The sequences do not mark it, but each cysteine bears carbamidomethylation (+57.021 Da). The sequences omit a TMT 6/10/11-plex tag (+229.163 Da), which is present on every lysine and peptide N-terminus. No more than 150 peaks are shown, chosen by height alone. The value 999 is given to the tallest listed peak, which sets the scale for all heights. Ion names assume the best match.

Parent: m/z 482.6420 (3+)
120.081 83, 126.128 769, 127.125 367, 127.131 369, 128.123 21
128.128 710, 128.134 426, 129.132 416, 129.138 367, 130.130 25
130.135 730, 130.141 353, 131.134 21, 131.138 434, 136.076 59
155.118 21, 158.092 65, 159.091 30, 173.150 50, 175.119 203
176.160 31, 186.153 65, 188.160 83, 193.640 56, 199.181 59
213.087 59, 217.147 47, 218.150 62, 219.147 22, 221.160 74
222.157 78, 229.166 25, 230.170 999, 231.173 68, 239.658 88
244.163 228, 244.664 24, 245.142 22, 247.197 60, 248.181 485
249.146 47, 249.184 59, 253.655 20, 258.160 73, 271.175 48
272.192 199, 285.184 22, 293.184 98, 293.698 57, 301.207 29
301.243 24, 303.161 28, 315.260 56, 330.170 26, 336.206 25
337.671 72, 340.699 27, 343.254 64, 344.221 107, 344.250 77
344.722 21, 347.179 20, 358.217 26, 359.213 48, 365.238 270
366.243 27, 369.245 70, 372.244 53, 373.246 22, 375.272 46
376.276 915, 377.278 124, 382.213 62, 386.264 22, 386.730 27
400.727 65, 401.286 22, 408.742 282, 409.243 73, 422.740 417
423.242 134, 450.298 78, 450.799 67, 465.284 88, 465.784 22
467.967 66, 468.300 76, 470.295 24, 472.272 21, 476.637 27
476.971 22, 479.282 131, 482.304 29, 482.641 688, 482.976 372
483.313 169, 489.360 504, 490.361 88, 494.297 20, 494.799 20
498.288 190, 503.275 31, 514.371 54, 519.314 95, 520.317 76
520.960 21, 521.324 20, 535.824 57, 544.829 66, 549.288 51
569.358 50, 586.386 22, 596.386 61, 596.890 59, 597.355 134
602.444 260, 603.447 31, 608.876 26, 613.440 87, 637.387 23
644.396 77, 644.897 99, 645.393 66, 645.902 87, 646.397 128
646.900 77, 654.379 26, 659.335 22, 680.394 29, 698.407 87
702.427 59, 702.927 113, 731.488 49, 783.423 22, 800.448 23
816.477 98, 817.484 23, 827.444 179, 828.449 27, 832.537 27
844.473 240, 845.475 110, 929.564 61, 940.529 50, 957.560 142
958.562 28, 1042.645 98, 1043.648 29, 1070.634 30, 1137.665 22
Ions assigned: 376.28 y1+ +K, 489.36 y2+ +L, 602.44 y3+ +I, 731.49 y4+ +E, 586.39 b3+ +TVR, 293.70 b3++, 358.22 b4++ +E, 844.47 b5+ +E, 422.74 b5++, 957.56 b6+ +I, 479.28 b6++, 1070.63 b7+ +L, 535.82 b7++, 569.36 b3-NH3+, 285.18 b3-NH3++, 698.41 b4-NH3+, 827.44 b5-NH3+, 940.53 b6-NH3+, 816.48 a5+, 929.56 a6+, 1042.65 a7+, 476.64 precursor-H2O+++, 482.64 precursor+++, 230.17 intact tag, 126.13 reporter ion, 127.13 reporter ion, 127.13 reporter ion, 128.12 reporter ion, 128.13 reporter ion, 128.13 reporter ion, 129.13 reporter ion, 129.14 reporter ion, 130.13 reporter ion, 130.14 reporter ion, 130.14 reporter ion, 131.13 reporter ion, 131.14 reporter ion, 231.17 intact tag 13C, 377.28 y1+ 13C, 423.24 b5++ 13C, 476.97 precursor-H2O+++ 13C, 482.98 precursor+++ 13C, 483.31 precursor+++ 13C2, 490.36 y2+ 13C, 603.45 y3+ 13C, 817.48 a5+ 13C, 828.45 b5-NH3+ 13C, 845.48 b5+ 13C, 958.56 b6+ 13C, 1043.65 a7+ 13C
Best hit: TVREEILK
Chance of being right: 0.90
Chemical formula: C59[13C]8H118N14[15N]2O18
Precursor mass error: +1.6 ppm
Share of listed intensity explained: 63%
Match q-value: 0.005
Organism: Homo sapiens
Residues the ladder does not order: T1-R3

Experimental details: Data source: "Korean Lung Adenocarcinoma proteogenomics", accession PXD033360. The sample derives from Homo sapiens. Sample conditions: material: lung tissue; clinical group: never-smoker lung adenocarcinoma without EGFR or ALK alteration; extract: tryptic peptides, high-pH reversed-phase fraction, global proteome; fraction: 23. The protease used was trypsin. Instrument: Q Exactive; fragmentation: HCD.